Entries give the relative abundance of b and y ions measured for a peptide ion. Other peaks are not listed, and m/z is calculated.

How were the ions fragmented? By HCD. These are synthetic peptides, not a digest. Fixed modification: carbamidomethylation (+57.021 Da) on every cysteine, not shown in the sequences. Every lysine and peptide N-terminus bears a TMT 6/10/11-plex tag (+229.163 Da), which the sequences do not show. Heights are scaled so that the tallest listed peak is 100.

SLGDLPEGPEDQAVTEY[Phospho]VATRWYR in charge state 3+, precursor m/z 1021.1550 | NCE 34
    175.119:31 [y1]
    317.202:16 [b1]
    338.182:9 [y2]
    340.685:6 [y4 2+]
    391.209:10 [y5 2+]
    426.727:18 [y6 2+]
    430.286:13 [b2]
    476.262:16 [y7 2+]
    487.308:6 [b3]
    524.262:17 [y3]
    597.776:12 [y8 2+]
    602.335:100 [b4]
    662.298:5 [y9 2+]
    680.363:2 [y4]
    712.822:22 [y10 2+]
    715.419:87 [b5]
    762.356:14 [y11 2+]
    781.410:3 [y5]
    797.874:7 [y12 2+]
    812.472:3 [b6]
    852.448:5 [y6]
    861.904:11 [y13 2+]
    919.417:9 [y14 2+]
    941.514:34 [b7]
    951.516:3 [y7]
    998.536:21 [b8]
    1032.465:7 [y16 2+]
    1060.975:21 [y17 2+]
    1174.023:8 [y19 2+]
    1194.546:3 [y8]
    1224.631:3 [b10]
    1230.565:7 [y20 2+]
    1269.602:4 [b21 2+]
    1323.588:2 [y9]
    1339.658:10 [b11]
    1424.636:7 [y10]
    1444.173:3 [b23 2+]
    1523.704:3 [y11]

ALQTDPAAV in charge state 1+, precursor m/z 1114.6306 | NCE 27
    301.207:5 [b1]
    357.213:3 [y4]
    414.291:8 [b2]
    542.350:13 [b3]
    643.398:10 [b4]
    758.425:100 [b5]
    814.430:2 [y8]
    855.477:2 [b6]
    926.514:10 [b7]
    997.552:18 [b8]

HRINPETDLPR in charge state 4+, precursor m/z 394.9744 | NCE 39
    136.589:4 [y2 2+]
    175.119:34 [y1]
    250.824:4 [b4 3+]
    262.169:13 [b2 2+]
    272.172:58 [y2]
    318.711:4 [b3 2+]
    375.732:100 [b4 2+]
    385.256:22 [y3]
    424.259:6 [b5 2+]
    488.780:15 [b6 2+]
    500.283:9 [y4]
    523.330:1 [b2]
    539.304:3 [b7 2+]
    596.817:16 [b8 2+]
    601.330:8 [y5]
    750.457:1 [b4]

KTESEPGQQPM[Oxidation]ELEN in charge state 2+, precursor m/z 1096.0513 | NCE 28
    262.103:1 [y2]
    375.187:1 [y3]
    504.230:2 [y4]
    587.428:9 [b1]
    658.367:5 [b8 2+]
    688.476:2 [b2]
    722.396:35 [b9 2+]
    748.318:85 [y6]
    770.922:4 [b10 2+]
    817.518:11 [b3]
    844.440:17 [b11 2+]
    876.377:8 [y7]
    904.550:6 [b4]
    908.961:64 [b12 2+]
    965.503:65 [b13 2+]
    1004.435:1 [y8]
    1030.025:100 [b14 2+]
    1033.593:74 [b5]
    1130.646:2 [b6]
    1158.510:32 [y10]
    1187.667:6 [b7]
    1315.726:24 [b8]
    1374.584:2 [y12]
    1443.784:70 [b9]

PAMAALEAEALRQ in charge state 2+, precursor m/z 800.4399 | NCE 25
    147.076:10 [y1]
    303.178:7 [y2]
    398.260:18 [b2]
    487.299:32 [y4]
    529.301:30 [b3]
    600.338:24 [b4]
    616.341:5 [y5]
    671.375:21 [b5]
    687.378:44 [y6]
    727.405:100 [b12 2+]
    784.459:22 [b6]
    816.421:18 [y7]
    913.501:34 [b7]
    929.505:11 [y8]
    984.539:9 [b8]
    1000.542:19 [y9]
    1071.579:23 [y10]
    1113.581:29 [b9]
    1184.618:10 [b10]
    1202.620:17 [y11]
    1273.657:7 [y12]
    1297.702:11 [b11]

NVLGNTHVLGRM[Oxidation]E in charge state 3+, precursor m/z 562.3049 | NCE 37
    148.060:3 [y1]
    344.213:18 [b1]
    429.219:15 [y7 2+]
    443.282:52 [b2]
    479.742:7 [y8 2+]
    483.272:77 [b7 2+]
    508.218:24 [y4]
    532.806:31 [b8 2+]
    556.366:38 [b3]
    589.348:8 [b9 2+]
    613.387:44 [b4]
    617.859:10 [b10 2+]
    621.302:70 [y5]
    720.371:54 [y6]
    727.430:86 [b5]
    828.478:100 [b6]
    857.430:11 [y7]

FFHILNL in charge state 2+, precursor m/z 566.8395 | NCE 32
    132.102:6 [y1]
    246.145:28 [y2]
    359.229:4 [y3]
    387.729:61 [b4 2+]
    444.271:10 [b5 2+]
    501.292:6 [b6 2+]
    661.366:100 [b3]
    774.450:78 [b4]
    887.534:32 [b5]
    1001.577:5 [b6]